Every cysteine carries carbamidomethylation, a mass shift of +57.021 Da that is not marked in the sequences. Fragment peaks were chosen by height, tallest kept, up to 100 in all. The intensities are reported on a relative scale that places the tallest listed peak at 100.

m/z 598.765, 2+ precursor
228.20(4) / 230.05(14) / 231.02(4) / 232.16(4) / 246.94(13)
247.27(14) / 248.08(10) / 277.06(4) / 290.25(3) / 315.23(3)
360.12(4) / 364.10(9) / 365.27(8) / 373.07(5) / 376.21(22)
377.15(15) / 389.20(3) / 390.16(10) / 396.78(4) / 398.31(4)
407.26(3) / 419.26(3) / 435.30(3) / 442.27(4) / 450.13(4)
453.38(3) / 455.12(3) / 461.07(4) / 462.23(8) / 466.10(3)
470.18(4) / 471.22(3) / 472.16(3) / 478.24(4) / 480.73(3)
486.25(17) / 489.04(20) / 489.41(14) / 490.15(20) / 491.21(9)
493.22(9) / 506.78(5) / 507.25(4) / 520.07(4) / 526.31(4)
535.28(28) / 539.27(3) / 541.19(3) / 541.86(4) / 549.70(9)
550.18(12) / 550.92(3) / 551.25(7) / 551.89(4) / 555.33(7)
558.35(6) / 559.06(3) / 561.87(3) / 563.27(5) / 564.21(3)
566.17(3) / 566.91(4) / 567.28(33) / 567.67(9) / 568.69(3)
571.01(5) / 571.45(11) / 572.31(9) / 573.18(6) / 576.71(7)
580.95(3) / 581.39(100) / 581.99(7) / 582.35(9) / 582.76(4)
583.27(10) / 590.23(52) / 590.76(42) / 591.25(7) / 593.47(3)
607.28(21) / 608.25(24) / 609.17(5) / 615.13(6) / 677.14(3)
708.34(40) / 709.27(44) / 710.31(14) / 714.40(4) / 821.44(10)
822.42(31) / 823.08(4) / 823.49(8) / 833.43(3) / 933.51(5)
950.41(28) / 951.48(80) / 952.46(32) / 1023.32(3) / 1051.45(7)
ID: VM[Oxidation]EITGGEGCK, 0.99
Chemical formula: C47H81N13O19S2
Monoisotopic mass: 1195.5213 Da
Share of listed intensity explained: 17%
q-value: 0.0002
Order taken from the database: V1-M2, G9-K11
Marked peaks:
m/z 247.27: b2
m/z 364.10: y3
m/z 376.21: b3
m/z 489.04: b4
m/z 493.22: y4
m/z 550.18: y5
m/z 607.28: y6
m/z 708.34: y7
m/z 821.44: y8
m/z 833.43: b8
m/z 950.41: y9

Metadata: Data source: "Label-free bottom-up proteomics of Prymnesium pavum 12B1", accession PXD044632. Organism of origin: Prymnesium parvum. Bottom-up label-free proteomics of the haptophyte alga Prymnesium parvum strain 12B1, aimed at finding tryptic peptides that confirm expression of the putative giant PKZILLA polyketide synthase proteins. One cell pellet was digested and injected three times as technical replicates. Sample details: strain: 12B1; material: lyophilized cell pellet; extract: tryptic peptides (urea/SDS lysate). enzyme=trypsin. Instrument and fragmentation method: Orbitrap Fusion, CID. Fragment masses are of low resolution, good to about 0.5 m/z.